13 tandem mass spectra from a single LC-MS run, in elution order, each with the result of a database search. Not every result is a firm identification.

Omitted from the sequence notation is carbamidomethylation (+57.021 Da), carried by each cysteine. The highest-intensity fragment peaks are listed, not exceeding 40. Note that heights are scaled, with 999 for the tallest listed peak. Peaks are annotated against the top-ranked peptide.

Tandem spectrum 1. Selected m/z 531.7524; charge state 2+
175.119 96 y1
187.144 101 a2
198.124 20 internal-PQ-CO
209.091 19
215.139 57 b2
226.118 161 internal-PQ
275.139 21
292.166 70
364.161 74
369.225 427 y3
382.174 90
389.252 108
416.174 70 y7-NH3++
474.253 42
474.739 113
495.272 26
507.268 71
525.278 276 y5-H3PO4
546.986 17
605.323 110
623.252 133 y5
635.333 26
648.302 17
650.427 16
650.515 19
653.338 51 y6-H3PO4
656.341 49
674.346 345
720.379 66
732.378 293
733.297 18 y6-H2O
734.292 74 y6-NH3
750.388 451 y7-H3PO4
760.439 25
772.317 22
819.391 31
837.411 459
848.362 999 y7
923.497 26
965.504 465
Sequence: LTPQSS(ph)PPR - 80%; LTPQS(ph)SPPR - 20%
Too few site-determining ions to place the modification firmly.

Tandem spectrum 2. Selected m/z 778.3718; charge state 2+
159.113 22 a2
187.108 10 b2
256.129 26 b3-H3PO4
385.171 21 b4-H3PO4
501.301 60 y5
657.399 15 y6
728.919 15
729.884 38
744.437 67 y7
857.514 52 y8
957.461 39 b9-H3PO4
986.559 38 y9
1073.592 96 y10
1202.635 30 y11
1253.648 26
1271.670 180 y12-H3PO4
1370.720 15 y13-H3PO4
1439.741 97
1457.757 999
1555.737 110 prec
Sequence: SVS(ph)ESELSRPGTVK - 98%

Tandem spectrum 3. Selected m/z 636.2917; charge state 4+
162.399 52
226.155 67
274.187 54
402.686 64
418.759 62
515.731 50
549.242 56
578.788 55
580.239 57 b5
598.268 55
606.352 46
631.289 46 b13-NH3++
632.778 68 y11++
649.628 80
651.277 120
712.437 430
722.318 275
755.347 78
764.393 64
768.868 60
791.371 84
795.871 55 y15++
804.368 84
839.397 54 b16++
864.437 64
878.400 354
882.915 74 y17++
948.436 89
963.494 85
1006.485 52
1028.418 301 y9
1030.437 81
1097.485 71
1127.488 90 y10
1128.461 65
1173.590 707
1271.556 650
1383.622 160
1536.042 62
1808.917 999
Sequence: ANKVS(ph)PTSSGGVIHVYADDSNSEK - 85%; other - 15%

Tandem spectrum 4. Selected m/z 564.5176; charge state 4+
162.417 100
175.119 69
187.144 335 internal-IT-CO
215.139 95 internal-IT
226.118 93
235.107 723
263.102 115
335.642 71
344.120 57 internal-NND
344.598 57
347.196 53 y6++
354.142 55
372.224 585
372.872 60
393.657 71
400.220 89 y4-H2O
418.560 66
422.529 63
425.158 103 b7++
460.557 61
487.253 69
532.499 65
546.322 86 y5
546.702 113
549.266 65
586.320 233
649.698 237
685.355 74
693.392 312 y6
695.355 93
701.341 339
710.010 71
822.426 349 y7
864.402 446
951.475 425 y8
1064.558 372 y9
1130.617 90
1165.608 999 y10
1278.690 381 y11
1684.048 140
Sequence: M(ox)DKNNDDQITLEEFKEAAK - 90%

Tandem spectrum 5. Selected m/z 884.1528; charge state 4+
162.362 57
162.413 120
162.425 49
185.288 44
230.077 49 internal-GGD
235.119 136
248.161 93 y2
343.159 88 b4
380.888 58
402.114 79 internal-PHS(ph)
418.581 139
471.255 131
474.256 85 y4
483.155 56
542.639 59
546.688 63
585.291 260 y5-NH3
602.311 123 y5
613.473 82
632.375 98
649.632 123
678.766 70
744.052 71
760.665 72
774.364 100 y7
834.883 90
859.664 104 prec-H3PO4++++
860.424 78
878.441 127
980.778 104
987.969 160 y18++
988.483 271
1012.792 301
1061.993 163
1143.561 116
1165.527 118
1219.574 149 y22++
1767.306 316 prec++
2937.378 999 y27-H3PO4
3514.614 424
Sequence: IGGDGVPHS(ph)PVSNDFGYGGQKRPLEDGDQPETK - 85%; other - 15%

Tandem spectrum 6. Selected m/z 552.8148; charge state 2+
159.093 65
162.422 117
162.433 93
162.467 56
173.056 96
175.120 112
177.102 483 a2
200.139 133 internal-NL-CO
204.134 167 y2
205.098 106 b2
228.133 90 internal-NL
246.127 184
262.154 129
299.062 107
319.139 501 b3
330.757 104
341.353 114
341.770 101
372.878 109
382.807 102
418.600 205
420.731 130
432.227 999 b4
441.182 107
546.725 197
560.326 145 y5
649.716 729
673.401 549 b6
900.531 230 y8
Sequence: GFNLLKPMGK - 99%

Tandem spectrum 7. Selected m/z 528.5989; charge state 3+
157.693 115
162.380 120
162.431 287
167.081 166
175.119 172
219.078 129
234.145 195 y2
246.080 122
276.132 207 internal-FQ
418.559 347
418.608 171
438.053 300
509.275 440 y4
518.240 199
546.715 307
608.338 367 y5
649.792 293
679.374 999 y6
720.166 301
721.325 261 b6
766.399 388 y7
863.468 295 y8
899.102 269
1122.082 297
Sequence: TKLS(ph)PNPSAVFQSK - 70%; T(ph)KLSPNPSAVFQSK - 15%
Too few site-determining ions to place the modification firmly.

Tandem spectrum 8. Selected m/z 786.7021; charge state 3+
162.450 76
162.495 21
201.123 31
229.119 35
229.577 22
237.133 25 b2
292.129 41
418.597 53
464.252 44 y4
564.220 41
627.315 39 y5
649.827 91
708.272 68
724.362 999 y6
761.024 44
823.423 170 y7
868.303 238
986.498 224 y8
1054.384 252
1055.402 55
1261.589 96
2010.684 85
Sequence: VHQFNNSGTLNCYVPYSTTR - 90%
Likely also present: DIYQWCGSDCNR [z=2] - 229.119 [b2]; 564.220 [y4]; 708.272 [y6]; 868.303 [y7]; 1054.384 [y8]

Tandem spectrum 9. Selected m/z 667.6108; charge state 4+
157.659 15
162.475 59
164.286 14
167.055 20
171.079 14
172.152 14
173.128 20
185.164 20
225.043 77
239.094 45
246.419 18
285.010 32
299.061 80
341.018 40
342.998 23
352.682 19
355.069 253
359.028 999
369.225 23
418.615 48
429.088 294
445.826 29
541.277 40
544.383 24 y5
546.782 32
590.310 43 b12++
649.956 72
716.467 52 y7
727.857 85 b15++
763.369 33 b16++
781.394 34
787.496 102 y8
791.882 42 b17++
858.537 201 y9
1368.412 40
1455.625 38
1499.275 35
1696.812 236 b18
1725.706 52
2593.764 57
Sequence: TKEQASHLGGAVMSGAGNIAAATGLVKK - 90%

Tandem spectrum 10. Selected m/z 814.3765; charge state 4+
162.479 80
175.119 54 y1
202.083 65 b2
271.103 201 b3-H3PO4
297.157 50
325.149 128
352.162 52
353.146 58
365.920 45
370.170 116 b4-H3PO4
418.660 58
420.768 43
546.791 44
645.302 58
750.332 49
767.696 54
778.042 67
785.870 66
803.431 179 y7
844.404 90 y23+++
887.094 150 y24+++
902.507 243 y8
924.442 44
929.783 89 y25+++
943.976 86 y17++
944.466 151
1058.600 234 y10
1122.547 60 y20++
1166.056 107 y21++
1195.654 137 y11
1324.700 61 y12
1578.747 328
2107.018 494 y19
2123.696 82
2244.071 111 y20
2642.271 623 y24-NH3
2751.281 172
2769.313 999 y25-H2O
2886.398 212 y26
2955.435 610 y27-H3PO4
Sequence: SNS(ph)VQQTVSHGYAFSQEEHGVVSQSQVVR - 75%; SNSVQQT(ph)VSHGYAFSQEEHGVVSQSQVVR - 10%; S(ph)NSVQQTVSHGYAFSQEEHGVVSQSQVVR - 5%
Too few site-determining ions to place the modification firmly.

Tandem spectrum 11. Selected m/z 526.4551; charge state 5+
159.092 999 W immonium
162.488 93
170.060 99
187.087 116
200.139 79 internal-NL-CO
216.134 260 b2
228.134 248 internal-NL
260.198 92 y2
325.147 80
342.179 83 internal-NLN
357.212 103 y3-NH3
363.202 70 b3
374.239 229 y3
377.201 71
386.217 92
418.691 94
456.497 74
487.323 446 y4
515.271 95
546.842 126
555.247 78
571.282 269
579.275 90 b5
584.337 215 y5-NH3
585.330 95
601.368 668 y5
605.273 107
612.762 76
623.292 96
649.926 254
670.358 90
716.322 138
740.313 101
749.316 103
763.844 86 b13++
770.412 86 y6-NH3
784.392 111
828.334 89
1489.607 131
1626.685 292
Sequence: SKFTDDDKHDHLSWEWNLNIK - 90%

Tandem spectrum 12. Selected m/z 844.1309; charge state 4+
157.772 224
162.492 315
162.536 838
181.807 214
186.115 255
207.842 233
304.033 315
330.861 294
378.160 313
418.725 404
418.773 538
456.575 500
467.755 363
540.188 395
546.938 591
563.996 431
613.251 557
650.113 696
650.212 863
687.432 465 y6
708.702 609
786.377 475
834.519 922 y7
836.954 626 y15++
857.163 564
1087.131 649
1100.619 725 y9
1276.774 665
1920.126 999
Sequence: KMLSRDS(ph)S(ph)QEYTDSTGIDVHEFLVNTLK - 10%; KMLS(ph)RDSS(ph)QEYTDSTGIDVHEFLVNTLK - 10%; KMLS(ph)RDS(ph)SQEYTDSTGIDVHEFLVNTLK - 10%; KMLSRDSS(ph)QEY(ph)TDSTGIDVHEFLVNTLK - 5%; other - 65%
Too few site-determining ions to place the modification firmly.

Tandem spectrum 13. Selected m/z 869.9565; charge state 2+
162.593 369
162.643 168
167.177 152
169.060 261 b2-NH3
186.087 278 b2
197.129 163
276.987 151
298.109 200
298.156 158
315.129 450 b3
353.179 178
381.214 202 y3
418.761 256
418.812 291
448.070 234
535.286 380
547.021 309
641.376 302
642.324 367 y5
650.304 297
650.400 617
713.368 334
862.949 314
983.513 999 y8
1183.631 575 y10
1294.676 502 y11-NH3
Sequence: NAELQSLLLDNFFSK - 90%

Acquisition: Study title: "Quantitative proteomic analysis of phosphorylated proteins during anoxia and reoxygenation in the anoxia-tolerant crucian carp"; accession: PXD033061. organism=Carassius carassius. Sample conditions: material: brain; extract: phosphopeptides (TiO2 enrichment). Digestion enzyme: trypsin. The mass spectrometer used for acquisition was Q Exactive.